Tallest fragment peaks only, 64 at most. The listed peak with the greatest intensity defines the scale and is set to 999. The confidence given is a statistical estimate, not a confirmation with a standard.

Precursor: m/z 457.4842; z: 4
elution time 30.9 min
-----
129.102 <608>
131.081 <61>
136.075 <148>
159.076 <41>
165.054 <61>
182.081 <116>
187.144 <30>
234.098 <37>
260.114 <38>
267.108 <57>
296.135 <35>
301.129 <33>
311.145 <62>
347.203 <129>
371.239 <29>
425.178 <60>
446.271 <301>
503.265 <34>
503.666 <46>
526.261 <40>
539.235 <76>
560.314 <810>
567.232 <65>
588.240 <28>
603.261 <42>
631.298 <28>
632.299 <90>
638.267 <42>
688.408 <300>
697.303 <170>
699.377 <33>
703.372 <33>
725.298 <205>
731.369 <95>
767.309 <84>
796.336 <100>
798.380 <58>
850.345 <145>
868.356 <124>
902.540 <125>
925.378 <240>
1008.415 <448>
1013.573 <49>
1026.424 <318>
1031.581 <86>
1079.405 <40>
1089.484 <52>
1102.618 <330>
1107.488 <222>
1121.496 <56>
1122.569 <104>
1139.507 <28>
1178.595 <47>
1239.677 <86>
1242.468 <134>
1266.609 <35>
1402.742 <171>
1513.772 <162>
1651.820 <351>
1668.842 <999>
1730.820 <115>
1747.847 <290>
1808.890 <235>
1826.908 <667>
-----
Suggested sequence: GTHEYHAETIKNVRTA (99%)
Modified residues: none
Formula: C78H123N25O26
Calculated monoisotopic mass: 1825.9071 Da
Precursor mass error: +0.3 ppm
Cleavages seen: 12 of 15
Identified fragments: a2 at 131.08, imm(Y) at 136.08, b2 at 159.08, int(HE) at 267.11, b3 at 296.14, int(YH) at 301.13, y3 at 347.20, b4 at 425.18, y4 at 446.27, y5 at 560.31, int(HEYH) at 567.23, b5 at 588.24, y6 at 688.41, a6 at 697.30, b6 at 725.30, b7 at 796.34, y8 at 902.54, b8 at 925.38, b9-H2O at 1008.42, y9-H2O at 1013.57, b9 at 1026.42, y9 at 1031.58, y10 at 1102.62, b10-H2O at 1121.50, b10 at 1139.51, y11 at 1239.68, y12 at 1402.74, y13-H2O at 1513.77, y14-NH3 at 1651.82, y14 at 1668.84, precursor at 1826.91

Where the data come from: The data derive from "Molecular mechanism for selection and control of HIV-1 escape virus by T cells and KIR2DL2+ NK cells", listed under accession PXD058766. Species in the dataset: Homo sapiens and Human immunodeficiency virus 1. The study examines how HLA-C*12:02-restricted CD8+ T cells select an HIV-1 Pol escape mutant (PolV472A) and how KIR2DL2+ NK cells recognise cells infected with it. HLA class I immunopeptidomes were profiled from CD4.221-C*12:02 cells infected with wild-type NL4-3 or the PolV472A mutant virus, each sample split into odd and even HPLC fraction pools. Sample details: strain: CD4.221-C*12:02; material: B lymphoblastoid cells; treatment: HIV-1 NL4-3 infection; genotype: virus wild type; time: 3 days post infection; extract: HLA class I peptides (W6/32 immunoprecipitation); fraction: odd fraction pool. Protease digestion: not performed. For these measurements the instrument was Q Exactive HF.